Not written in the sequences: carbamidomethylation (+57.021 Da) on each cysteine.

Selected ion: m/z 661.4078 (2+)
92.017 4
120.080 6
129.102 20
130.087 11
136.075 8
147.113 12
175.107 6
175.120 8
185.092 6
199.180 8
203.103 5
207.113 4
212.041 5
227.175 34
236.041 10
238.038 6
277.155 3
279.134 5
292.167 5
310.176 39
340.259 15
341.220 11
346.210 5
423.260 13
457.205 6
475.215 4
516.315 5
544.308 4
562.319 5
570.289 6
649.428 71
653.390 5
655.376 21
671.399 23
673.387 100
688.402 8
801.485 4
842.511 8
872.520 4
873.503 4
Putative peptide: EKKSSLLLLYK 90%
Molecular formula: C62H108N14O17 | Theoretical neutral mass: 1320.8017 Da | Observed mass: 1320.801 Da | Residues whose order the peaks leave open: E1-L6
Fragment ions: 129.102 y1-H2O, 130.087 y1-NH3, 136.075 Y immonium, 147.113 y1, 199.180 internal LL-CO, 227.175 internal LL, 277.155 internal LY, 292.167 y2-H2O, 310.176 y2, 340.259 internal LLL, 423.260 y3, 649.428 y5, 655.376 b6-H2O, 673.387 b6

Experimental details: Species: Homo sapiens. The sample: strain: HEK293T; material: cells; treatment: paclitaxel (mitotic arrest); time: mitosis; medium: DMEM with 10% fetal bovine serum; extract: anti-FLAG immunoprecipitation, in-gel digest. The enzyme used for digestion was trypsin. Run on Q Exactive HF, fragmented with HCD.